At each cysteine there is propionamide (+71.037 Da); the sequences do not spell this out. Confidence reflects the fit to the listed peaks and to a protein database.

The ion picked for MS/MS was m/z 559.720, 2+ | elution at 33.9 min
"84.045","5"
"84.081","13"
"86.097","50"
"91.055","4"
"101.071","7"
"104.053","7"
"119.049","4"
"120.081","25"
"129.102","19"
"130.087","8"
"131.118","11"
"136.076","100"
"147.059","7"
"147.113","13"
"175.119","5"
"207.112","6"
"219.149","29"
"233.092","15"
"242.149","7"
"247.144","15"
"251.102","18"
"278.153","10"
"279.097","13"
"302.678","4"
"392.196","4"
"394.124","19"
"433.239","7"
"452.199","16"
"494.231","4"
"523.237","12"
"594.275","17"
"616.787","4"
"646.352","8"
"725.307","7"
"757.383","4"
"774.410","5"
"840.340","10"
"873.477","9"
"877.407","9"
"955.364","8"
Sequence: YDDMAACMK (0.99)
Modified residues: only the fixed ones
Formula: C45H71N11O16S3
Explained intensity: 54%
Cleavages seen: 8 of 8
Source protein: 14-3-3 protein zeta/delta (YWHAZ, P63104)
Protein positions: 19-27
Taxon: Homo sapiens
Observed mass: 1117.425 Da
Order not shown by the fragments: none
Interpreted peaks: 84.081 = K-NH3 immonium; 104.053 = M immonium; 129.102 = y1-H2O; 130.087 = y1-NH3; 136.076 = Y immonium; 147.113 = y1; 251.102 = a2; 278.153 = y2; 279.097 = b2; 394.124 = b3; 452.199 = y3; 523.237 = y4; 594.275 = y5; 725.307 = y6; 840.340 = y7; 955.364 = y8
Probably co-isolated: FVVQNVSAQK (2+), giving 247.144 = b2; 433.239 = y4; 646.352 = y6; 774.410 = b7; 873.477 = y8

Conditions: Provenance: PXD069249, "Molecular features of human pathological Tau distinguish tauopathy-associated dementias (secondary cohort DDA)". The sample analysed here came from Homo sapiens. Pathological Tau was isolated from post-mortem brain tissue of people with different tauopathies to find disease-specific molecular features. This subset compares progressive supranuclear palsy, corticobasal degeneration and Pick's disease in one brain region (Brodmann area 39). Experimental condition: material: brain tissue, Brodmann area 39; extract: sarkosyl-insoluble fraction; clinical group: corticobasal degeneration. The proteins had been digested by trypsin. These are HCD spectra acquired on Q Exactive HF.